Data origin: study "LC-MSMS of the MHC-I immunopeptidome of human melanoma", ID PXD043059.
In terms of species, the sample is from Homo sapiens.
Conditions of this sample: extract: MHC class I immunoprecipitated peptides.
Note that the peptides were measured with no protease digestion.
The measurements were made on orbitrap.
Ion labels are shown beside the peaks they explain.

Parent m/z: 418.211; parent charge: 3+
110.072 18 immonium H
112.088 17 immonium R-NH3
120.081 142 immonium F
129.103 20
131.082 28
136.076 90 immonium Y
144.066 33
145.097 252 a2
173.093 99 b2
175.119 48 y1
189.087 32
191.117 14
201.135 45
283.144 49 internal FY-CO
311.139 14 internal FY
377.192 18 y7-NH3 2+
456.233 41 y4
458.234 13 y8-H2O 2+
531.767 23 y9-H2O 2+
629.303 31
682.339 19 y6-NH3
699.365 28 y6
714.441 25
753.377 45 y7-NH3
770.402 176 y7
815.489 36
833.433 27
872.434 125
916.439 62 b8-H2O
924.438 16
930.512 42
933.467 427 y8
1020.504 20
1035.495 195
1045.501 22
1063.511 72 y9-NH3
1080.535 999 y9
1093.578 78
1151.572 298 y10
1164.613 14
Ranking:
#1 TAFYASRHSGR (confidence 99%)
Modified residues: none; Chemical formula: C54H81N19O16; Protein: Cullin-1 (CUL1, Q13616); Protein's organism: Homo sapiens; Neutral mass: 1251.611 Da